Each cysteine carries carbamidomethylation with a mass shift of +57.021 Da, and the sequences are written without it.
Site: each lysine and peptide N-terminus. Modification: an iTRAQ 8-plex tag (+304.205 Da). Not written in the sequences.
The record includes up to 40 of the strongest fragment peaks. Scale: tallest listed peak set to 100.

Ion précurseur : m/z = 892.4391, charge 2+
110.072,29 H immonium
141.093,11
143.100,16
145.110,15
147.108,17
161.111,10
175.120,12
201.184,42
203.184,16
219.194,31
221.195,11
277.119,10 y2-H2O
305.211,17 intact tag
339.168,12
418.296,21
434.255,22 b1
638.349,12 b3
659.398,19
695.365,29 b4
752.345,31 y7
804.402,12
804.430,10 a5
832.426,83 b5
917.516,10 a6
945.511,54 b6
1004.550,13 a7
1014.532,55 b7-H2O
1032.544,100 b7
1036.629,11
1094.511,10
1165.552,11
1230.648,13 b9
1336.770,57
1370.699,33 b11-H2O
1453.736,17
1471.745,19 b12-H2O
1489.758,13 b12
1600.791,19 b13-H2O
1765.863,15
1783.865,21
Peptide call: EGFGHLSPTGTTEF
Assignment confidence: confident
Mods: only the fixed ones
Chemical formula: C73[13C]7H118N19[15N]O26
Theoretical neutral mass: 1782.8731 Da
Precursor error: -5.3 ppm
Share of listed intensity explained: 59%
Backbone bonds with an ion: 8 of 13
Protein match: Fibrinogen gamma chain (FGG, P02679)
Location: 239-252
Organism: Homo sapiens
Neutral mass: 1782.864 Da
Termini: one end was not made by the enzyme

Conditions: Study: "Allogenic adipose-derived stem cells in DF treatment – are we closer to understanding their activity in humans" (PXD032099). Biological source: Homo sapiens. The peptides result from digestion with trypsin. Which instrument? Q Exactive. Peaks come from MaxQuant's processed lists, in which most multiply charged fragments are given as 1+.